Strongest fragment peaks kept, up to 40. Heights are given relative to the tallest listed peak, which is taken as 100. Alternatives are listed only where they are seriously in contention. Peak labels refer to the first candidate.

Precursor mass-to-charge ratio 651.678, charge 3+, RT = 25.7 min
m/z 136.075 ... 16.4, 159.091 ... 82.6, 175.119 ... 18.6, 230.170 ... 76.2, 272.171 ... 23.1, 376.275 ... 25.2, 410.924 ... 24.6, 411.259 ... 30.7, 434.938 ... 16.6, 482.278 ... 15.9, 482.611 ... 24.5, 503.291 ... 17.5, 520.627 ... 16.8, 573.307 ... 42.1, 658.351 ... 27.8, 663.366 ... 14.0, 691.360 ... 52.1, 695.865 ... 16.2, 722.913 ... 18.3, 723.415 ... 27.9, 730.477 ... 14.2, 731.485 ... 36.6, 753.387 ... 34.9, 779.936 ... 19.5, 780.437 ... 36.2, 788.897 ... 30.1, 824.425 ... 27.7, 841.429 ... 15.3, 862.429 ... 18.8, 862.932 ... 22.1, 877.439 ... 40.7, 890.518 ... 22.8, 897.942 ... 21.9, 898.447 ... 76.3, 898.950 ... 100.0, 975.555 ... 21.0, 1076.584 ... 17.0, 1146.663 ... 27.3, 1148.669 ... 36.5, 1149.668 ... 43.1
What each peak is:
* 175.119 = y1 +R
* 272.171 = y2 +P
* 730.477 = y4 +TK(+229.16)
* 1076.584 = y6 +WC(+57.02)
* 695.865 = y9^2+ +GAW
* 788.897 = y11^2+ +GE
* 691.360 = b5
* 877.439 = b6 +W
* 841.429 = b10^2+
* 658.351 = y8-18^2+
* 663.366 = a5
* 159.091 = imm. W
* 230.170 = cleaved tag
Best candidate: (+229.16)-FGEGAWWC(+57.02)TK(+229.16)PR
Est. probability: 99%
Modifications: a TMT 6/10/11-plex tag on the N-terminus, carbamidomethylation on C8 and a TMT 6/10/11-plex tag on K10
Share of listed intensity explained: 34%
Cleavages seen: 7 of 11
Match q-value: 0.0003
Organism: Chaetomium thermophilum
Order not fixed by the main ion series: G2-E3, G4-A5, W7-C8, T9-K10

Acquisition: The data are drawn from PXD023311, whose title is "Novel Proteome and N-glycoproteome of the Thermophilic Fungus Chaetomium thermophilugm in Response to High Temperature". Biological source: Thermochaetoides thermophila. Conditions of this sample: strain: CGMCC 3.17990; material: mycelium; medium: CCM medium; time: 3 days growth; temperature: 30, 50 and 55 °C mixed in one TMT set; fraction: 11. Digestion: trypsin. Which instrument and fragmentation? Q Exactive Plus and HCD.